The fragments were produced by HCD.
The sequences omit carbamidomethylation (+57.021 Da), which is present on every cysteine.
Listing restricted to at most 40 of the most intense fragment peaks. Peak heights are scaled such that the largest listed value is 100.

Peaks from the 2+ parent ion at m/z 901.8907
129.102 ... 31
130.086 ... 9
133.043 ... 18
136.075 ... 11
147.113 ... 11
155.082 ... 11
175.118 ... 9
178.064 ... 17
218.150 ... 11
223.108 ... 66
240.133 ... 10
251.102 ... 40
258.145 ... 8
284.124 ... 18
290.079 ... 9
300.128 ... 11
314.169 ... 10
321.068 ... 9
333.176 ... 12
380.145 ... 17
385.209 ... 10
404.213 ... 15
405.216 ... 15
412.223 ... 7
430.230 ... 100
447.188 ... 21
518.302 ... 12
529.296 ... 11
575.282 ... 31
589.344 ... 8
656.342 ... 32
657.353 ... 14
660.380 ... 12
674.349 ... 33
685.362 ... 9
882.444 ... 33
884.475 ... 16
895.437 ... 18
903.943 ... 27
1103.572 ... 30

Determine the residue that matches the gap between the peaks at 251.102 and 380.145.
Between the peaks lies a gap of 129.043, matching glutamate (E), for which the residue mass is 129.043.

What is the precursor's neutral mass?
Computed: 1801.767 Da. Method: (m/z − 1.00728) × 2.

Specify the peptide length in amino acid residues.
Residues: 15.

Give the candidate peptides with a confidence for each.
SYECCPGYEKVPGEK
Assignment confidence: 0.99

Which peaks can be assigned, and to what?
147.113: y1 | 333.176: y3 | 430.230: y4 | 529.296: y5 | 1103.572: y10 | 251.102: b2 | 380.145: b3 | 129.102: y1-H2O | 130.086: y1-NH3 | 258.145: y2-H2O | 412.223: y4-H2O | 385.209: y7-NH3²⁺ | 223.108: a2 | 155.082: internal PG | 284.124: internal PGE | 290.079: internal EC | 321.068: internal CC | 447.188: internal PGYE | 575.282: internal PGYEK | 674.349: internal PGYEKV | 133.043: immonium C(cam) | 136.075: immonium Y

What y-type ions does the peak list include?
y1, y3, y4, y5 and y10.

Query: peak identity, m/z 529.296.
It is y5 at m/z 529.296: the last 5 residues (VPGEK), charge 1+.

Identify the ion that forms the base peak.
That peak, m/z 430.230, is y4: the last 4 residues (PGEK), charge 1+.